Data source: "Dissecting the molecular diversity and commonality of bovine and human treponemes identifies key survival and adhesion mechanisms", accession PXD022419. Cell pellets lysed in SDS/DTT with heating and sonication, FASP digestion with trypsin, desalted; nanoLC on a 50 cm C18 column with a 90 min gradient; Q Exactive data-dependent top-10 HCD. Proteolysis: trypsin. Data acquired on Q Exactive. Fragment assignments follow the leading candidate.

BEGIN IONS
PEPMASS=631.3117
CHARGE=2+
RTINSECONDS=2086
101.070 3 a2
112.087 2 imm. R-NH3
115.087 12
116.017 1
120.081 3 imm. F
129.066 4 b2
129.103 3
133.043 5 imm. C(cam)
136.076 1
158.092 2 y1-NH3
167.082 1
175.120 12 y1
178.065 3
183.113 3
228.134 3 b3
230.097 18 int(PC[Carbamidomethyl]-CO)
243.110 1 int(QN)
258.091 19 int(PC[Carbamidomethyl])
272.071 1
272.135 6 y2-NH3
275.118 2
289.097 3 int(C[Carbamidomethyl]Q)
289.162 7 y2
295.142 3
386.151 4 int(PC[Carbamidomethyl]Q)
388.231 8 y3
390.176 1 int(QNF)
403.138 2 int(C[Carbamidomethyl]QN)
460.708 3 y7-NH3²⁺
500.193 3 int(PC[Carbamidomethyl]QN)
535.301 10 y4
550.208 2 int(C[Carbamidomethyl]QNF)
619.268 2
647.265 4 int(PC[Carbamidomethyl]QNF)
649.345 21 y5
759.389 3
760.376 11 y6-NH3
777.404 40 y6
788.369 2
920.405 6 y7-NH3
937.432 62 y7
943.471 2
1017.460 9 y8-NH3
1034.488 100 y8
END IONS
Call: AGVPC[Carbamidomethyl]QNFVNR
How sure: 99%
Modifications: carbamidomethylation on C5
Theoretical neutral mass: 1260.6033 Da
Matched intensity: 91%
Bond coverage: 9 of 10
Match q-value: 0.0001
Measured neutral mass: 1260.609 Da
Order not fixed by the main ion series: A1-G2